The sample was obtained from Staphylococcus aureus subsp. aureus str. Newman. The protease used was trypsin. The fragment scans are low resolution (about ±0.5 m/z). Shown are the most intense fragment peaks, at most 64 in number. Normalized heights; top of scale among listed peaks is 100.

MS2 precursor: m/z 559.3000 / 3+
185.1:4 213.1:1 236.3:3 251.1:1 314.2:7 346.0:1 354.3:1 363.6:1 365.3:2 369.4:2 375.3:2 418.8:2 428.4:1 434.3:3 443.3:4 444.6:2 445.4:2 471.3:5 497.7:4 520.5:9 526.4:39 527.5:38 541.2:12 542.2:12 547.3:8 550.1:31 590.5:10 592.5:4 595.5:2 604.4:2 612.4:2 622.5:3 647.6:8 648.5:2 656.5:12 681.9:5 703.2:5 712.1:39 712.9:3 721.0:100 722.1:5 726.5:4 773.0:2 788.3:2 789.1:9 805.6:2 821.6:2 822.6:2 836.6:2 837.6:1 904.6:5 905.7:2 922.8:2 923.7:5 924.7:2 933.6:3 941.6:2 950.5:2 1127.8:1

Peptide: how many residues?
Number of residues: 13.

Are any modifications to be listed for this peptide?
Yes. Modification entry: a heavy SILAC label on K2, a heavy SILAC label on K9 and a heavy SILAC label on R13.

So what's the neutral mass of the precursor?
Mass (neutral) 1674.878 Da, computed as (m/z − 1.00728) × 3.

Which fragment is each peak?
mz,ion
185.1,y1
236.3,b2
314.2,y2
443.3,y3
471.3,y7^2
520.5,y12-H2O^3
526.4,y12^3
590.5,y4
592.5,y9^2
622.5,b5
647.6,y10-H2O^2
656.5,y10^2
681.9,b11^2
712.1,y11-H2O^2
721.0,y11^2
726.5,y5
789.1,y12^2
805.6,b7-NH3
933.6,b8-NH3
941.6,y7
950.5,b8

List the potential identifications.
- VK[+8.0142]EQELSQK[+8.0142]FEER[+10.0083] - very high, 99%

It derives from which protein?
Uncharacterized protein (NWMN_1631, A0A0H3KH29), residues 59 to 71.

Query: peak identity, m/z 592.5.
m/z 592.5: y9^2, the last 9 residues (ELSQKFEER), charge 2+.